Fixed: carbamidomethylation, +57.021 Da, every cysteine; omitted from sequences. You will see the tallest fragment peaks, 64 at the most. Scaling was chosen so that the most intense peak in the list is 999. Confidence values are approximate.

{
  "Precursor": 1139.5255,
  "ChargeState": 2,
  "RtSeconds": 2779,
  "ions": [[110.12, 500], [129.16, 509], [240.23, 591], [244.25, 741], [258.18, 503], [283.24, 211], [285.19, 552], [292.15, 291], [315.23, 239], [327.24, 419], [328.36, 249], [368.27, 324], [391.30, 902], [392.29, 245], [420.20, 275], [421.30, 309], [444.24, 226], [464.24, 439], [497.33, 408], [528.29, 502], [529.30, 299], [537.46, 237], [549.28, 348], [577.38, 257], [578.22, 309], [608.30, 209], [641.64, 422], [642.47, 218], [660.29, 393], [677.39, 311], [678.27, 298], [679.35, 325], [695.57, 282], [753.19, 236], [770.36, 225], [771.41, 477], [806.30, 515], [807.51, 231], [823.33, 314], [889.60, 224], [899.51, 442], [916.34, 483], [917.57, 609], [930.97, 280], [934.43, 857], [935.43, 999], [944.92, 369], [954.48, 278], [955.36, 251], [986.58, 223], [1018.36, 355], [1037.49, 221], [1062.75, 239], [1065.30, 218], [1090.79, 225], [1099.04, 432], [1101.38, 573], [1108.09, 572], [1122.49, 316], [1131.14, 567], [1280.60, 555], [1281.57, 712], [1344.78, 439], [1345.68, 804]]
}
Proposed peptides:
  EKGEAYQQPGQYEEIHM(ox)PK - 99%
Modified residues: oxidation on M17; Molecular formula: C99H148N26O34S; Precursor error: -0.3 ppm; Intensity explained: 33%; Bonds covered: 11 of 18; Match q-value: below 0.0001; Residues the ladder does not order: E1-K2, A5-Q7, P9-Q11, E14-I15, P18-K19
Fragment annotation: 244.25 -> y2 | 391.30 -> y3 | 528.29 -> y4 | 770.36 -> y6 | 899.51 -> y7 | 1062.75 -> y8 | 1344.78 -> y11 | 258.18 -> b2 | 315.23 -> b3 | 444.24 -> b4 | 806.30 -> b7 | 934.43 -> b8 | 129.16 -> y1-H2O | 240.23 -> b2-H2O | 497.33 -> b5-H2O | 660.29 -> b6-H2O | 110.12 -> immonium H | 392.29 -> y3 M+1

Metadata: Cells pelleted, boiled in SDS buffer, separated on 12% SDS-PAGE, each lane cut into six slices, reduced (TCEP), alkylated (iodoacetamide), trypsin digested in gel; HPLC-ESI-MS/MS on Orbitrap Fusion Lumos. The sample: organism: Salmonella enterica serovar Typhimurium; material: cells; medium: M9CA medium with glucose. Protease for the digest: trypsin. Instrument of acquisition: Orbitrap Fusion Lumos. Low-resolution MS/MS; allow 0.5 m/z on fragment masses.